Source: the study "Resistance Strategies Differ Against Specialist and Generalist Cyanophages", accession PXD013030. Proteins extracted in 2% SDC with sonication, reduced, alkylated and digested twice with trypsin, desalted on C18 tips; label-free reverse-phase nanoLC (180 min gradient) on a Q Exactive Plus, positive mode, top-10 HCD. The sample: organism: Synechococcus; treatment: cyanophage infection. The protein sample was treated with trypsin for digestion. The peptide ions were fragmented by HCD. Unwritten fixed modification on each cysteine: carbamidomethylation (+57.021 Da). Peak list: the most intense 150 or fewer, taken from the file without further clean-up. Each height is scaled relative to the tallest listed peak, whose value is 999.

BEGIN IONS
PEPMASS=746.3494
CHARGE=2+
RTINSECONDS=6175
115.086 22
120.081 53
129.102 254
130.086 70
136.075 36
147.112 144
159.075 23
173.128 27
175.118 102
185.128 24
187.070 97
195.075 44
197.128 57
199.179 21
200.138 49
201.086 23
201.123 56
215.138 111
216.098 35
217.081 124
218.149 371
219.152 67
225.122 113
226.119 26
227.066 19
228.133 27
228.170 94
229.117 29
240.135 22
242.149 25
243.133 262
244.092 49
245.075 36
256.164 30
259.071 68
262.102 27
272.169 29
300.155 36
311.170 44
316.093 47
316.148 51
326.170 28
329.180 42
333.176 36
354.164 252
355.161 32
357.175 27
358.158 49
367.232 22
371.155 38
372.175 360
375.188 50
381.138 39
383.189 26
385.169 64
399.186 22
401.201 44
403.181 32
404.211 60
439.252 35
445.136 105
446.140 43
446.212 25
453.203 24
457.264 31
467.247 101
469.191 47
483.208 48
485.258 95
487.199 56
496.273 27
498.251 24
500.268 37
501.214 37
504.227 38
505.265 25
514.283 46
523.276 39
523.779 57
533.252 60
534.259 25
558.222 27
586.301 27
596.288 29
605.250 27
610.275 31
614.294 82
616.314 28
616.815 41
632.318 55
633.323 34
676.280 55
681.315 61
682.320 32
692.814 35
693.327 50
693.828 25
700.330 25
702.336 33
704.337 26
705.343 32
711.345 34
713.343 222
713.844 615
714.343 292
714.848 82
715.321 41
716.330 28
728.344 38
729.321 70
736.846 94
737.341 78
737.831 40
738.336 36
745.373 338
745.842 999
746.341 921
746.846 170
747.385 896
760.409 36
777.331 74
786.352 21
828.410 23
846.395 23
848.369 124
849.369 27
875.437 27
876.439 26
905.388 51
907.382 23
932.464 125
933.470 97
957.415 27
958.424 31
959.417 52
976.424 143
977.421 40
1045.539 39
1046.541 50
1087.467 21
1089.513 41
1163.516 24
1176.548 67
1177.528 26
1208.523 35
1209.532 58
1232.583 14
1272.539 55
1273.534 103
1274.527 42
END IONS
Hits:
#1 SEVSIQATAADEDR - 90%
Modifications: none
Chemical formula: C59H98N18O27
Calculated mass: 1490.6849 Da
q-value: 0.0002
Fragment annotation: 175.118 y1 | 217.081 b2 | 316.148 b3 | 375.188 a4 | 385.169 b4-H2O | 403.181 b4 | 498.251 b5-H2O | 605.250 y5 | 676.280 y6 | 737.831 p-NH3++ | 738.336 p-NH3++ M+1 | 746.341 p++ | 746.846 p++ M+1 | 777.331 y7 | 848.369 y8 | 849.369 y8 M+1 | 958.424 y9-H2O | 976.424 y9 | 977.421 y9 M+1 | 1089.513 y10 | 1176.548 y11